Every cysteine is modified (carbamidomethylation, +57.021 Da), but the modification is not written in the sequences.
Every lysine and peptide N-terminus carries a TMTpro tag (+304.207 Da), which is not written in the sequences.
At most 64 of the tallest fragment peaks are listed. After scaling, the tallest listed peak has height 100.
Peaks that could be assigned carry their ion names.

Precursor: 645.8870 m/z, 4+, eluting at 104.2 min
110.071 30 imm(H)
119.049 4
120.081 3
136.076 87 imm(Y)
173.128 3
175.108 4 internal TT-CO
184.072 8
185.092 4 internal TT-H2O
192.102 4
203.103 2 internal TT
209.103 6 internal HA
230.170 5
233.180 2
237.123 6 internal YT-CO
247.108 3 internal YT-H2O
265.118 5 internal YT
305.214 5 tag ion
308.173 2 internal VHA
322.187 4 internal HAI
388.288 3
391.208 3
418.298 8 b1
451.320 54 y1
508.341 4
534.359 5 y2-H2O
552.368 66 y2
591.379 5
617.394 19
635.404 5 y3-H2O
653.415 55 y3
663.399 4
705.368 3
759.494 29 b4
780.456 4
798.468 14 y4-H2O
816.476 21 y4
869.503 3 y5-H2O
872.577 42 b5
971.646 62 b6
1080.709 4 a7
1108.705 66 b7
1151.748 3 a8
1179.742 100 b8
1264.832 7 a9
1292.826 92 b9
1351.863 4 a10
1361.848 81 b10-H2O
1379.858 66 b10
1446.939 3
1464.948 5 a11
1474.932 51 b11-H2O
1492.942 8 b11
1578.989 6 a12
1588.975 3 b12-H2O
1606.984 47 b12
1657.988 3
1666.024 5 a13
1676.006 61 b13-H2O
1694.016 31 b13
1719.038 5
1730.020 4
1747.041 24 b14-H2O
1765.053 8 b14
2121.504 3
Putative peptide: ILDLLVHAISINSAYTTK (almost certain)
Chemical formula: C106[13C]14H200N24[15N]4O33 | Theoretical neutral mass: 2579.5184 Da | Error: +0.2 ppm | Share of listed intensity explained: 93% | Protein's organism: Rattus norvegicus | Observed mass: 2579.519 Da | Order not shown by the fragments: L2-L4

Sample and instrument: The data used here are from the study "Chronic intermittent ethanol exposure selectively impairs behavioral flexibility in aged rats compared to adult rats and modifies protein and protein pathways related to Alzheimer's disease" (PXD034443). organism=Rattus norvegicus. The sample: material: hippocampus; time: young adult (8 weeks old at start); tmt mix: ethanol gavage and water gavage rats; fraction: 16. The digest was prepared with trypsin. These spectra were measured on Q Exactive HF.